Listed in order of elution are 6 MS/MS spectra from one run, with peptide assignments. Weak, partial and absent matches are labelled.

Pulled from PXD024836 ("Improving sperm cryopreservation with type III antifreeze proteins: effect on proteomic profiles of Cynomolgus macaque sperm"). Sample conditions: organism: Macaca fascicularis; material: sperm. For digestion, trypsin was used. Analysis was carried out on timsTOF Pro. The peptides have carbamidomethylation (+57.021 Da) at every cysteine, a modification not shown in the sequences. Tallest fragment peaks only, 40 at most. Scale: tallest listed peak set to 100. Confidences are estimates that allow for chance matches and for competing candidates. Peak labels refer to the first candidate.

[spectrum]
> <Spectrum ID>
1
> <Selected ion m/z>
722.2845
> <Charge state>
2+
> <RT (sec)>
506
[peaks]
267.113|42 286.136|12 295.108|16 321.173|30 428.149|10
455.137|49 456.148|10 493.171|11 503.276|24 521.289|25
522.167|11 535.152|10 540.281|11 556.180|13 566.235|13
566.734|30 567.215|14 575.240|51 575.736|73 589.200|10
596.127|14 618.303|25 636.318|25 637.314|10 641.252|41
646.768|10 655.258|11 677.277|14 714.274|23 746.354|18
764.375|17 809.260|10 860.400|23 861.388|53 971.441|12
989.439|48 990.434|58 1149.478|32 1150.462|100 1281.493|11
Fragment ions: no assignments
Match: no confident match
Measured neutral mass: 1442.554 Da

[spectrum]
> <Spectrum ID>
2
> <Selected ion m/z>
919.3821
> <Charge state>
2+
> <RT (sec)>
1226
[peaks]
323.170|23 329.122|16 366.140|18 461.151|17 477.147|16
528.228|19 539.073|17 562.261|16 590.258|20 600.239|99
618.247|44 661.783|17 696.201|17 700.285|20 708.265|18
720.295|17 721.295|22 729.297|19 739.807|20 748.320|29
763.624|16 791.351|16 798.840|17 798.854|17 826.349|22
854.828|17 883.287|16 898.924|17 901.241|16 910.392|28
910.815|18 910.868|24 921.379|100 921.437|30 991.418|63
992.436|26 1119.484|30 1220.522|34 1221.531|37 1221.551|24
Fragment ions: no assignments
Match: no reliable match
Measured neutral mass: 1836.750 Da

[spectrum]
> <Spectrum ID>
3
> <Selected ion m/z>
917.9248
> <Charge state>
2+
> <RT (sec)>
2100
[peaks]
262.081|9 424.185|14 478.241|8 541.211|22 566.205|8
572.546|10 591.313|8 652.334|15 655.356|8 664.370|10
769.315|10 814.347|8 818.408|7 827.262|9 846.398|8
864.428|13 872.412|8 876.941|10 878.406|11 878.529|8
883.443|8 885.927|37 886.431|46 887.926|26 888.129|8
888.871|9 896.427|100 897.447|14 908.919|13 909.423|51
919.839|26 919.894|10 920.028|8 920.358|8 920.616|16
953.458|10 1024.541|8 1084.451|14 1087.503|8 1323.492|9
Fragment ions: 541.21 y4, 769.32 y6 +ID, 1084.45 y9 +SDL, 652.33 b5, 953.46 b8 +VSD, 885.93 p-CH4SO^2, 908.92 p-H2O^2, 909.42 p-NH3^2, 886.43 p-CH4SO^2+i
Match: HTK[Carbamyl]EIVSDLIDSCM[Oxidation]K, 35%
Measured neutral mass: 1833.835 Da

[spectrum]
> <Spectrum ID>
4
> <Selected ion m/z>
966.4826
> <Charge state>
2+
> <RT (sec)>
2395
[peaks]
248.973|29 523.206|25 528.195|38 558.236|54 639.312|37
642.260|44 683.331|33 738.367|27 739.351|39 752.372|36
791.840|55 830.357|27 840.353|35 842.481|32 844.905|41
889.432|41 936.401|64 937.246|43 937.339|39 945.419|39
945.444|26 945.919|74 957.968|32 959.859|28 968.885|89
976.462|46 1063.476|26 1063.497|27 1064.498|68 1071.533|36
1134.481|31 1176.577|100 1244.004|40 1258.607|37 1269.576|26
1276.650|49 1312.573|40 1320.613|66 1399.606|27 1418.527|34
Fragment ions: 976.46 y9, 1063.50 y10 +S, 1176.58 y11 +I, 1071.53 b11, 1258.61 y12-NH3, 639.31 b7-H2O, 738.37 b8-H2O, 739.35 b8-NH3, 957.97 p-NH3^2
Match: GVAENSVVISN[Deamidated]GDSNLSLR, 35%; GVAENSVVISNGDSN[Deamidated]LSLR, 15%
Same sequence; the site is what is uncertain.
Measured neutral mass: 1930.951 Da

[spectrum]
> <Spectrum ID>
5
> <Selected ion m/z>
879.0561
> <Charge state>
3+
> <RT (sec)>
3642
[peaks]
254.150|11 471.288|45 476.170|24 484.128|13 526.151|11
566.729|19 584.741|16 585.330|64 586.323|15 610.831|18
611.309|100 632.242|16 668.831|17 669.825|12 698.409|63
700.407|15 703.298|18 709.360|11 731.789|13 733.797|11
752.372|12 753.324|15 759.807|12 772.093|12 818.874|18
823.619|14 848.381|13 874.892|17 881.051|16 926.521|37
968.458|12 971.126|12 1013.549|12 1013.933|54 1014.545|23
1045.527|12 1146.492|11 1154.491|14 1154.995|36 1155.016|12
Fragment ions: no assignments
Match: unassigned
Measured neutral mass: 2634.146 Da

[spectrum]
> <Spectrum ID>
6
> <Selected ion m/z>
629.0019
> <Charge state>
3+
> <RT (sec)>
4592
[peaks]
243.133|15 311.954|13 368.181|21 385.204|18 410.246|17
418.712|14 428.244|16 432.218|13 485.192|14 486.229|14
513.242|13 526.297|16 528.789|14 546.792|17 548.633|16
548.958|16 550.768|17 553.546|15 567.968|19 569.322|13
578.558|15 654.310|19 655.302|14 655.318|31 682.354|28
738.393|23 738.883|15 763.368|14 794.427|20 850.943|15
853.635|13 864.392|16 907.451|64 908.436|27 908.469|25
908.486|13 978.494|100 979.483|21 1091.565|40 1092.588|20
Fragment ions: 654.31 y6, 418.71 y8^2 +T[Dehydrated]V, 907.45 y9 +A, 978.49 y10 +A, 1091.57 y11 +L, 738.39 y15^2, 850.94 y18^2 +GPA, 410.25 b5, 794.43 b9, 385.20 int. AAEL
Match: LAGPAAAELLAAT[Dehydrated]VSTGFSR, 35%
Measured neutral mass: 1883.984 Da